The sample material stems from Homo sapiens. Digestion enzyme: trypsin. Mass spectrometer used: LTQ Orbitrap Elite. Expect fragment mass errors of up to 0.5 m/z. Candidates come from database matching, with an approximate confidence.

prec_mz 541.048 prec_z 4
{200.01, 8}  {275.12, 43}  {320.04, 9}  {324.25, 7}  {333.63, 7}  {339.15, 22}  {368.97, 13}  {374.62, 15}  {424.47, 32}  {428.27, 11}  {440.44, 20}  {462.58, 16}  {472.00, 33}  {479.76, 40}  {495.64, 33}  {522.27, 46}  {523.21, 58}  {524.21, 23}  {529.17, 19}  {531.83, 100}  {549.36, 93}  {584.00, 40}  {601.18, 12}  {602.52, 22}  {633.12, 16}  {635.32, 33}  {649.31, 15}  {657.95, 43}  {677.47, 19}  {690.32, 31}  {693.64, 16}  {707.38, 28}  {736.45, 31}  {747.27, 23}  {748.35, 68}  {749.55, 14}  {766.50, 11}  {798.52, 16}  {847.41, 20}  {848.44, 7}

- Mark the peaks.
  549.36 → y5
275.12 → y5^2+
677.47 → y6
479.76 → y9^2+
601.18 → y11^2+
657.95 → y12^2+
522.27 → b4
635.32 → b5
847.41 → b7
602.52 → b10^2+
339.15 → y3 or y6^2+
374.62 → y7^2+ or b6^2+
707.38 → y13^2+ or b12^2+
748.35 → b6 or y7
848.44 → b7 13C

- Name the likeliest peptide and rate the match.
  TYQELLVNQNPIAQPLASR[+6.0201] [high]

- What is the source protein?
  H/ACA ribonucleoprotein complex subunit 2 (NHP2, Q9NX24), residues 23 to 41.